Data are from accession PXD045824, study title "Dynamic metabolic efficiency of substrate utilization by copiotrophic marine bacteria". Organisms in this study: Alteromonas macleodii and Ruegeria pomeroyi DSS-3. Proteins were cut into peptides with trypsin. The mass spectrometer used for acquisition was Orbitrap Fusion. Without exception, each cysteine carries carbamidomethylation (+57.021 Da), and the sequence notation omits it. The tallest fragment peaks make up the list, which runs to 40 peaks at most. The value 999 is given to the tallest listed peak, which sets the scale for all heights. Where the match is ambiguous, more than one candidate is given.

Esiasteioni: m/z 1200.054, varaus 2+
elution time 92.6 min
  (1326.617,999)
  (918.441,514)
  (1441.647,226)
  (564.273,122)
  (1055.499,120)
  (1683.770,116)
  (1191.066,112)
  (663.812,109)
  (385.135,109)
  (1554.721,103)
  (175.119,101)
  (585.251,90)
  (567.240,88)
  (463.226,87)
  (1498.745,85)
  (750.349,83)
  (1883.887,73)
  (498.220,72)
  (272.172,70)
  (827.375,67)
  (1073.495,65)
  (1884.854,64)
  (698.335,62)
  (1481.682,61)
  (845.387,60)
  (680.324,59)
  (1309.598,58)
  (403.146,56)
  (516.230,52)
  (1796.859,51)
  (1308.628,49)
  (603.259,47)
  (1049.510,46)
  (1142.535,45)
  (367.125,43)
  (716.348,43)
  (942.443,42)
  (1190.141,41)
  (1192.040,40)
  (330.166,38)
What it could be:
1) EGDTLSLEIDPSSHPAWTGGSSR, 0.99
Modifications: none; Molecular formula: C101H155N29O39; Calculated mass: 2398.1037 Da; Explained intensity: 85%; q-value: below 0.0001; Protein: Large ribosomal subunit protein bL31 (rpmE, Q5LNE9); Protein positions: 31-53; Species: Ruegeria pomeroyi; Precursor neutral mass: 2398.093 Da
Fragment assignments:
  (1326.617,999) y13
  (918.441,514) y9
  (1441.647,226) y14
  (564.273,122) y6
  (1055.499,120) y10
  (1683.770,116) y16
  (1191.066,112) ?
  (663.812,109) y13²⁺
  (385.135,109) b4-H2O
  (1554.721,103) y15
  (175.119,101) y1
  (585.251,90) b6-H2O
  (567.240,88) ?
  (463.226,87) y5
  (1498.745,85) ?
  (750.349,83) y7
  (1883.887,73) y18
  (498.220,72) b5-H2O
  (272.172,70) ?
  (827.375,67) b8-H2O
  (1073.495,65) b10
  (1884.854,64) ?
  (698.335,62) b7-H2O
  (1481.682,61) b14
  (845.387,60) b8
  (680.324,59) ?
  (1309.598,58) y13-NH3
  (403.146,56) b4
  (516.230,52) b5
  (1796.859,51) y17
  (1308.628,49) ?
  (603.259,47) b6
  (1049.510,46) y20²⁺
  (1142.535,45) y11
  (367.125,43) ?
  (716.348,43) b7
  (942.443,42) y18²⁺
  (1190.141,41) ?
  (1192.040,40) ?
  (330.166,38) int. DTL